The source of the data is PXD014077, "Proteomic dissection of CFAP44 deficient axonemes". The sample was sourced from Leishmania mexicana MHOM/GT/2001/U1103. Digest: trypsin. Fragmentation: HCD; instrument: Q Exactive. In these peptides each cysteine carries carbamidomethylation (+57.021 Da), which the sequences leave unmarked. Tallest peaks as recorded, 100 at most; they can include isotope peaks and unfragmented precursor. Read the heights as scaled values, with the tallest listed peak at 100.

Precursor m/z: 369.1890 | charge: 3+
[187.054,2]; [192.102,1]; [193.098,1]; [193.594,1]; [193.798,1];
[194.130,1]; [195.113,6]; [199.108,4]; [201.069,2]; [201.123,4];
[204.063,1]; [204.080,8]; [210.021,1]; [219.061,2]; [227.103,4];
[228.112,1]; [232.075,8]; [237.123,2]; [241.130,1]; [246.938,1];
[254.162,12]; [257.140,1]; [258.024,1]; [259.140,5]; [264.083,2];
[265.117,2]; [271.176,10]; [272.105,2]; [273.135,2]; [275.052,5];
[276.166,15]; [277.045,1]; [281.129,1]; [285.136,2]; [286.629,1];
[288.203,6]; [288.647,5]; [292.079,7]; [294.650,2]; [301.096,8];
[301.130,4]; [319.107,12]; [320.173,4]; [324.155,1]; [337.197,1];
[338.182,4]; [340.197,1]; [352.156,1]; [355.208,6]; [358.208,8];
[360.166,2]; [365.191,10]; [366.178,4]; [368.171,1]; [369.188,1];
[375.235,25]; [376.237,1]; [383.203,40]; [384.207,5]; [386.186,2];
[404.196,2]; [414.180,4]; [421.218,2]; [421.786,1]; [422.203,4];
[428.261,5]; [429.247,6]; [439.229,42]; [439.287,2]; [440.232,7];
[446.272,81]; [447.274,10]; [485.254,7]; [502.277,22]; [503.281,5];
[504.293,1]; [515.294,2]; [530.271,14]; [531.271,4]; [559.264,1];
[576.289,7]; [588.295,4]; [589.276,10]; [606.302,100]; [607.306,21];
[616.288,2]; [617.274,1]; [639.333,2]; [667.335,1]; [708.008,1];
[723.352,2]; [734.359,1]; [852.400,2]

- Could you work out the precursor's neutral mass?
  Mass (neutral) 1104.545 Da, computed as (m/z − 1.00728) × 3.

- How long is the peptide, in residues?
  Residue count: 8.

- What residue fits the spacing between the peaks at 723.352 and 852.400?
  Gap: 129.048 | Match: glutamate (E) | Residue mass: 129.043

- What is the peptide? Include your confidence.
  RPEFHYTR
Probability correct: 99%

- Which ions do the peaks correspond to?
  276.166: y2
439.229: y3
576.289: y4
288.647: y4²⁺
723.352: y5
852.400: y6
254.162: b2
383.203: b3
530.271: b4
667.335: b5
259.140: y2-NH3
421.218: y3-H2O
422.203: y3-NH3
559.264: y4-NH3
365.191: b3-H2O
366.178: b3-NH3
355.208: a3
502.277: a4
639.333: a5
369.188: precursor³⁺
414.180: int(EFH)
384.207: b3 M+1
440.232: y3 M+1
503.281: a4 M+1
531.271: b4 M+1

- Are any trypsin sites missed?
  Missed sites: 0.

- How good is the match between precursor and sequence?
  The theoretical value, m/z 369.1894, yields a relative error of -1.2 ppm.

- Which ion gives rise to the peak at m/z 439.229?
  m/z 439.229 = y3; the last 3 residues (YTR), charge 1+.

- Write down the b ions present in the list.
  b2, b3, b4 and b5.